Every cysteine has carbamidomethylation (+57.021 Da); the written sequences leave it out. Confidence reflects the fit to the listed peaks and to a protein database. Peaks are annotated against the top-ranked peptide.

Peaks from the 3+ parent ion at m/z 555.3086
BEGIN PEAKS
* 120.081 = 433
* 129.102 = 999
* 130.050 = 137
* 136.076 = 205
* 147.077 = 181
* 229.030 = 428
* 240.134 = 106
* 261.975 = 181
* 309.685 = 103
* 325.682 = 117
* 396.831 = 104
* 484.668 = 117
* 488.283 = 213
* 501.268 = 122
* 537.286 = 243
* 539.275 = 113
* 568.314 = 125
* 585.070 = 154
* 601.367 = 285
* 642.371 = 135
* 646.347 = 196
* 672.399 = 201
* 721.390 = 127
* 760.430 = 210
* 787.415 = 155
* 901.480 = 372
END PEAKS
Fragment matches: 488.283 -> y4; 601.367 -> y5 +L; 672.399 -> y6 +A; 901.480 -> y8 +ND; 537.286 -> b5; 325.682 -> b6++ +L; 130.050 -> y1-H2O; 240.134 -> b2-H2O
Plausible peptides:
  KEAAHLLNDALAIRE, probability 90%
Mods: none | Molecular formula: C72H122N22O23 | Theoretical neutral mass: 1662.9053 Da | Error: -0.8 ppm | Bonds covered: 6 of 14 | Protein: Kinesin light chain 2 (KLC2, Q9H0B6) | Location: 257-271 | Protein's organism: Homo sapiens | Measured neutral mass: 1662.904 Da

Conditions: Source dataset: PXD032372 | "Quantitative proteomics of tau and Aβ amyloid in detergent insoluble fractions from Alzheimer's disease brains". The sample analysed here came from Homo sapiens. Sample details: material: frontal cortex; clinical group: Alzheimer's disease. Protease: Lys-N. Data were collected with HCD fragmentation on Orbitrap Eclipse.